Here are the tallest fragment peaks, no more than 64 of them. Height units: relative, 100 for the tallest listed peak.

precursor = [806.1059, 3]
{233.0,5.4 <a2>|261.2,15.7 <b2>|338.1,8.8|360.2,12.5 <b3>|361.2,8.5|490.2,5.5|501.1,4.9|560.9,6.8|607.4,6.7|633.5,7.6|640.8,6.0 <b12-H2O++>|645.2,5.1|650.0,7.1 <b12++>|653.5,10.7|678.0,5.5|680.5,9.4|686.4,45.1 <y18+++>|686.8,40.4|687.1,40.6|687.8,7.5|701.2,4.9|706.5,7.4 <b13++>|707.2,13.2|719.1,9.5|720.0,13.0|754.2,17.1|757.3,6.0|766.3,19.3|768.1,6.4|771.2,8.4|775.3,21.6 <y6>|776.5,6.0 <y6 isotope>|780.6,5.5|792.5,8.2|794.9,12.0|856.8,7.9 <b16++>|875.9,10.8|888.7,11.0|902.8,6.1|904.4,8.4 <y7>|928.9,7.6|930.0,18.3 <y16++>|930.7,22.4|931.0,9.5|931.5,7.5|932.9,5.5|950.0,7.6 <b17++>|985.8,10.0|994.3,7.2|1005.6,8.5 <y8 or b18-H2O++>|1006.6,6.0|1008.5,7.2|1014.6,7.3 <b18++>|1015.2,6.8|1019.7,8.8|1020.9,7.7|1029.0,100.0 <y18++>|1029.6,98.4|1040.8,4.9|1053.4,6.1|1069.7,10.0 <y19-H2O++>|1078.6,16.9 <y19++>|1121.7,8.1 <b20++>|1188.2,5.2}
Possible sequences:
1. FLVPTPFRPATAITEAWETLR [99%]
Calculated monoisotopic mass: 2415.2951 Da
Mass error: +0.3 ppm
Explained intensity: 37%
Bond coverage: 11 of 20
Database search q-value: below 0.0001

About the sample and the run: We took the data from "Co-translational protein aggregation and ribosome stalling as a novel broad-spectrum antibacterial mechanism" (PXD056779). Organism: Escherichia coli. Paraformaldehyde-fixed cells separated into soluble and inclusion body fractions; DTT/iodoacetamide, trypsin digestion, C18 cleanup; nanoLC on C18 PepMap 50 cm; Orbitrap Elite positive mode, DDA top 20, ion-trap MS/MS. Recorded for this sample: material: cells. The sample was digested using trypsin. MS/MS acquired on LTQ Orbitrap Elite. Fragment tolerance: 0.5 m/z.